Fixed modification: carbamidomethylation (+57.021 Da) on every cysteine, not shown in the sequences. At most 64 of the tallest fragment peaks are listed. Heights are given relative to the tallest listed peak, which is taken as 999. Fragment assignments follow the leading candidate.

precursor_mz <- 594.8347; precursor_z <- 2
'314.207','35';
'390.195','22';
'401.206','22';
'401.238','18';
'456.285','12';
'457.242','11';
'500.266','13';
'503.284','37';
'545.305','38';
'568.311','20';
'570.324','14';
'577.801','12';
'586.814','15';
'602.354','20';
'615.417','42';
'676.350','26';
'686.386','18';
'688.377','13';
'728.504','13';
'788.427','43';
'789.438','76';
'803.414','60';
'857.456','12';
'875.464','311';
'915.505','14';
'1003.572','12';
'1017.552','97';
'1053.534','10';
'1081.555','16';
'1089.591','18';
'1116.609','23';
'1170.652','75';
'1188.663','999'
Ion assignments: 314.207 is b(2), 390.195 is y(3), 401.238 is b(3), 503.284 is y(4), 545.305 is y(8)²⁺, 602.354 is y(5), 686.386 is b(5), 788.427 is y(6), 857.456 is y(7)-H2O, 875.464 is y(7), 1089.591 is y(8), 1188.663 is precursor
Proposed sequence: VK[+86.0368]SWVIDQK [highly likely, 90%]
Molecular formula: C55H89N13O16
Precursor mass error: -0.1 ppm
Matched intensity: 72%
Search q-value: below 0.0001
Observed mass: 1187.655 Da
Stretches of unproven order: D7-K9

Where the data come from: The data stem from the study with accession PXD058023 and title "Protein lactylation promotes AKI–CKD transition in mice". The sample originates from Mus musculus. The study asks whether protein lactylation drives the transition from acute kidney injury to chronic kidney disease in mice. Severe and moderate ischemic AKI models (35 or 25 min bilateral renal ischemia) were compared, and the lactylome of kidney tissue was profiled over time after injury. Sample details: material: kidney. Digest: trypsin. Spectrometer: timsTOF Pro. Where isotope peaks gave a fragment's charge, it was converted to its singly charged m/z.